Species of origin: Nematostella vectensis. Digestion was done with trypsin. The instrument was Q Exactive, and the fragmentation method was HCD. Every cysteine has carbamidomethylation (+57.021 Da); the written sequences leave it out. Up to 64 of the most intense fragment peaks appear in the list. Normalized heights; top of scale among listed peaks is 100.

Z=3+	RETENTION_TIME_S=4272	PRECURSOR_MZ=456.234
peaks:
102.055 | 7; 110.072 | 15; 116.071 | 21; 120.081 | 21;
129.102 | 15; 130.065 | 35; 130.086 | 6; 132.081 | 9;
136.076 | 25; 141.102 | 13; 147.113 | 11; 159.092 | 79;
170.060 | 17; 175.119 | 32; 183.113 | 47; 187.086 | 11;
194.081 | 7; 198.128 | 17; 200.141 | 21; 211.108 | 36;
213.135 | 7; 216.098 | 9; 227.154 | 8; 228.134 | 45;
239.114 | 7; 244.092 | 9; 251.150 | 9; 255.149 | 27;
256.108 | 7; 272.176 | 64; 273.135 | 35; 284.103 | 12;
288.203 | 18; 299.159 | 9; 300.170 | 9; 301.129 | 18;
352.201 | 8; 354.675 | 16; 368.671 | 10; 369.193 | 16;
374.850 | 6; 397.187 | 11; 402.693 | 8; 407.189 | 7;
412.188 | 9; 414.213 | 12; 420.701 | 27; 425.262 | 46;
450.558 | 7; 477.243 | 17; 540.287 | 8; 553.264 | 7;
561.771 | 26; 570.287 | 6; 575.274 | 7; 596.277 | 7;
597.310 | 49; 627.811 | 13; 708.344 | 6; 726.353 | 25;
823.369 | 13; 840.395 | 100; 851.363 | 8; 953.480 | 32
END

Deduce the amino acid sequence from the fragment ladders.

The precursor at m/z 456.234, charge 3+, has a neutral mass of 1365.680 Da.

y ladder from the C-terminus, baseline water + proton = 19.018:
y1 175.119: +156.101 = R
y2 288.203: +113.084 = L/I
y3 425.262: +137.059 = H
y4 540.287: +115.025 = D
y5 597.310: +57.023 = G
y6 726.353: +129.043 = E
y7 840.395: +114.042 = N
y8 953.480: +113.085 = L/I
Final y -> MH+: 413.21 = a gap, left open

b-ion ladder, read starting at the N-terminus, from a single proton (1.007):
b2 228.134: +227.127 = a mass that would fit A + R, or L/I + N, or Q + V
b3 414.213: +186.079 = W

Reading, N- to C-terminus: [gap 227.127]WLNEGDHLR (unresolved stretches are given as masses). Each L may be isoleucine.

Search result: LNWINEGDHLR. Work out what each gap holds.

LN accounts for the 227.127 gap (calc. 227.127).
Calculated mass 1365.679 Da; observed 1365.680 Da.

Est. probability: 99%
Peak labels: 102.06 (immonium E); 110.07 (immonium H); 159.09 (immonium W); 175.12 (y1); 200.14 (a2); 211.11 (b2-NH3); 213.14 (y3++); 216.10 (internal-NE-CO); 228.13 (b2); 244.09 (internal-NE); 251.15 (internal-HL); 272.18 (internal-WI-CO); 273.14 (internal-NW-CO); 288.20 (y2); 299.16 (y5++); 300.17 (internal-WI); 301.13 (internal-NW); 354.68 (y6-H2O++); 397.19 (b3-NH3); 412.19 (y7-NH3++); 414.21 (b3); 420.70 (y7++); 425.26 (y3); 450.56 (p-NH3+++); 477.24 (y8++); 540.29 (y4); 561.77 (y9-NH3++); 570.29 (y9++); 597.31 (y5); 708.34 (y6-H2O); 726.35 (y6); 823.37 (y7-NH3); 840.40 (y7); 953.48 (y8)